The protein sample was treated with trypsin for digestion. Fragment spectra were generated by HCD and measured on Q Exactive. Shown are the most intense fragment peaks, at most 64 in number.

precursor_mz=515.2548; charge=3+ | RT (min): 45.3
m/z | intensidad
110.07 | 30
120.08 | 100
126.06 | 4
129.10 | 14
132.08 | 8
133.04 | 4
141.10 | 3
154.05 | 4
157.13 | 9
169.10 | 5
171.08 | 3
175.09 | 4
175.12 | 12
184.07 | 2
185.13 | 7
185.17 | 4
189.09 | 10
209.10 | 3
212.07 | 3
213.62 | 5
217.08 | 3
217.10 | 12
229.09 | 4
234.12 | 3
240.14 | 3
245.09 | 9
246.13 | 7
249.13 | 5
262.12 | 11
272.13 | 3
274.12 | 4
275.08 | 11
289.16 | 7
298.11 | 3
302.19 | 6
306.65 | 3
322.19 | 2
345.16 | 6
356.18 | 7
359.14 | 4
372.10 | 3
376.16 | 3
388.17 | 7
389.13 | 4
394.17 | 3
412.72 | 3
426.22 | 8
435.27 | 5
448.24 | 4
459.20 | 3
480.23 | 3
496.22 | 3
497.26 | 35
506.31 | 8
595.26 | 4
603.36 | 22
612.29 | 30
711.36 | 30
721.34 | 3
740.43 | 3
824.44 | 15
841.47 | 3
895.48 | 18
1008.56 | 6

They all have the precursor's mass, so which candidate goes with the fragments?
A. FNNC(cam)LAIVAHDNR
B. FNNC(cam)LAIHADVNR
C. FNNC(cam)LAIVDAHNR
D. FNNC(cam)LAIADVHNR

Candidate C: FNNC(cam)LAIVDAHNR.

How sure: 99%
Fragment matches:
  110.07 immonium H
  120.08 immonium F
  133.04 immonium C(cam)
  157.13 internal LA-CO
  175.12 y1
  185.13 internal LA
  209.10 internal AH
  213.62 y3++
  229.09 internal NN
  234.12 a2
  245.09 b2-NH3
  246.13 internal C(cam)L-CO
  249.13 y4++
  262.12 b2
  272.13 y2-NH3
  274.12 internal C(cam)L
  275.08 internal NC(cam)
  289.16 y2
  306.65 y5++
  345.16 internal C(cam)LA
  356.18 y6++
  359.14 b3-NH3
  376.16 b3
  388.17 internal NC(cam)L
  389.13 internal NNC(cam)
  412.72 y7++
  426.22 y3
  448.24 y8++
  459.20 internal NC(cam)LA
  480.23 y4-NH3
  497.26 y4
  595.26 y5-NH3
  612.29 y5
  711.36 y6
  824.44 y7
  895.48 y8
  1008.56 y9